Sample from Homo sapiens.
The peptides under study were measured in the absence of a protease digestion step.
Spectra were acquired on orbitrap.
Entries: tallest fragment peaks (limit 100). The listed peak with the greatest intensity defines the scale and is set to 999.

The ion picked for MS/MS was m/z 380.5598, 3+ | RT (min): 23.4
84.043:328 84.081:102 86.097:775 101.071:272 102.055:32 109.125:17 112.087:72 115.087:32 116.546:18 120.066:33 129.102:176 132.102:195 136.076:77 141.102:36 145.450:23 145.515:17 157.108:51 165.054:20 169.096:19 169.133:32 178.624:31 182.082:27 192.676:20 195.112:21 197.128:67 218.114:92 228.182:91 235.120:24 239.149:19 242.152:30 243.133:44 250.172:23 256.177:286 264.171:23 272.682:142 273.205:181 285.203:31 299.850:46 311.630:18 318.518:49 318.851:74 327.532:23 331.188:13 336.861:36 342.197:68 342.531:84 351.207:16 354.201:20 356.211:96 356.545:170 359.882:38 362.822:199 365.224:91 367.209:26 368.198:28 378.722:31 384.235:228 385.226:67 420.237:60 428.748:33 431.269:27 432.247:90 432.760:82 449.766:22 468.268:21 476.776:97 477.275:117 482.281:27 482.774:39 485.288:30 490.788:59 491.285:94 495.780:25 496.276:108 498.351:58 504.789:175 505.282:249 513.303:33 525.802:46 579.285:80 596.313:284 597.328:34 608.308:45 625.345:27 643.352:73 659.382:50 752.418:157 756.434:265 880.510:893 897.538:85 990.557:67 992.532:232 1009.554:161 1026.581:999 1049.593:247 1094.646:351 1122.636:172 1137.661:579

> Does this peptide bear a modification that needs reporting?
No, there is none to report.

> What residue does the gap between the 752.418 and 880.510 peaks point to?
The spacing comes out at 128.092. That corresponds to lysine (K), residue mass 128.095.

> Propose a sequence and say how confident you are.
{"RVQPDRKQL": "99%"}

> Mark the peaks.
84.04 → imm Q-NH3
84.08 → imm K-NH3
86.10 → imm L/I
101.07 → imm Q
112.09 → imm R-NH3
132.10 → y1+
228.18 → a2+
239.15 → b2-NH3+
242.15 → y2-H2O+
243.13 → y2-NH3+
256.18 → b2+
264.17 → y4-NH3++
272.68 → y4++
367.21 → b3-NH3+
368.20 → b6-NH3++
378.72 → y6++
384.24 → b3+
432.25 → b7-NH3++
495.78 → b8-H2O++
496.28 → b8-NH3++
504.79 → b8++
579.29 → b5-NH3+
596.31 → b5+
625.35 → int(PDRKQ)
659.38 → y5+
752.42 → b6+
756.43 → y6+
880.51 → b7+
990.56 → b8-H2O+

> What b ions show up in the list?
b2, b3, b5, b6, b7 and b8.

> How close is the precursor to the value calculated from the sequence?
The calculated m/z equals 380.5596; accordingly, the error equals +0.4 ppm.

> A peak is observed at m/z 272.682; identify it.
The ion y4++ gives the peak at m/z 272.682; it corresponds to the last 4 residues (RKQL), charge 2+.

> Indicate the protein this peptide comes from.
Limbic system-associated membrane protein (LSAMP, Q13449), residues 4 to 12.